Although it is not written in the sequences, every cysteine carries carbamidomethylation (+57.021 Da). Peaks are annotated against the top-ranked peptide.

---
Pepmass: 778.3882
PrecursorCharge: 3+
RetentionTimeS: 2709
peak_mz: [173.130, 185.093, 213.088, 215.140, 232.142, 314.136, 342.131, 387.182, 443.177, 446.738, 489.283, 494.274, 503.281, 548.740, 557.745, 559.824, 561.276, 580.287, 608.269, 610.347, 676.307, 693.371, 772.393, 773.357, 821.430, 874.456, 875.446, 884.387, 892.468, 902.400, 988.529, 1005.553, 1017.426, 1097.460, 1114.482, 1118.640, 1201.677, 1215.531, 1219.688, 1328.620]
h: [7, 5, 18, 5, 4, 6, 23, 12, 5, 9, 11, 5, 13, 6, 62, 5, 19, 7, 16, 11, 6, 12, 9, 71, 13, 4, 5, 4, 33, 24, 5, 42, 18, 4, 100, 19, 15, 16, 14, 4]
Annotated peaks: 1114.482 y10; 773.357 y7; 557.745 y10^2; 1005.553 b9; 892.468 b8; 902.400 y8; 342.131 internal PDE; 1118.640 b10; 561.276 y5; 213.088 internal PD; 1017.426 y9; 1215.531 y11; 608.269 y11^2; 1201.677 b11-H2O; 1219.688 b11; 821.430 b7; 503.281 b9^2; 387.182 y7^2; 693.371 b6; 610.347 b11^2; 772.393 precursor-H2O^3; 446.738 b8^2; 580.287 b5; 173.130 a2; 676.307 y6; 314.136 internal TPD; 548.740 y10-H2O^2; 215.140 internal LT; 443.177 internal TPDE; 185.093 internal PD-CO; 875.446 b8-NH3; 988.529 b9-NH3; 559.824 b10^2; 494.274 b9-H2O^2; 884.387 y8-H2O; 1328.620 y12; 1097.460 y10-NH3; 874.456 b8-H2O; 232.142 y2
Rank 1: SLNQHLQALLTPDEPDNSQGR
Assignment confidence: almost certain
Calculated mass: 2332.1408 Da
Source protein: NBPF family member NBPF3 (NBPF3, Q9H094)
Position in protein: 178-198
Protein's organism: Homo sapiens
Observed mass: 2332.143 Da
Order taken from the database: S1-H5, N17-Q19, G20-R21

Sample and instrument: This sample is of Homo sapiens origin. The digestion used trypsin. MS2 fragmentation method: HCD.